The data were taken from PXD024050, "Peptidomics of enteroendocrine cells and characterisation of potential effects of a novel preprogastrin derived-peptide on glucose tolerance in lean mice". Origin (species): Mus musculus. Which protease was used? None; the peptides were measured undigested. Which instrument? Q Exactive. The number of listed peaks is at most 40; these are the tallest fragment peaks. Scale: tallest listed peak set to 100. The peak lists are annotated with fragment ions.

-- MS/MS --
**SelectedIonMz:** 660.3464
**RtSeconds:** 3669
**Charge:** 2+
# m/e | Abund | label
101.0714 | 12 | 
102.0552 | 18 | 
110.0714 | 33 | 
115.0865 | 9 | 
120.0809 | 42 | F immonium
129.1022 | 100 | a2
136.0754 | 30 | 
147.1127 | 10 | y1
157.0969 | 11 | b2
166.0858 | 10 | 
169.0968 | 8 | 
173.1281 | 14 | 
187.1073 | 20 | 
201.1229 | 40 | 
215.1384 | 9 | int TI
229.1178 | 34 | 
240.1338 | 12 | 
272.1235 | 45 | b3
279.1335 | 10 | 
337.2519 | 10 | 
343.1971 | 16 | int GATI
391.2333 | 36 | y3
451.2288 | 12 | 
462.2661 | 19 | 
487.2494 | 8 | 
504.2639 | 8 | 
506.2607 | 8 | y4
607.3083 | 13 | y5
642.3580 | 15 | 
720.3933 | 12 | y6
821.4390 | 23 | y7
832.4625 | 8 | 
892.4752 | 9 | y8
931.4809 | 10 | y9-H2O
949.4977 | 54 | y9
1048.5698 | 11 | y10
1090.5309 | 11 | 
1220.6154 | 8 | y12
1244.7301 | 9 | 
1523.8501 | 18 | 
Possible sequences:
  VGDVGATITDPFK - 99%
Theoretical neutral mass: 1318.6769 Da | Error: +1.0 ppm | Intensity explained: 53% | Bonds covered: 11 of 12 | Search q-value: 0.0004 | From protein: Destrin (Dstn, Q9R0P5) | Location: 57-69 | Taxon: Mus musculus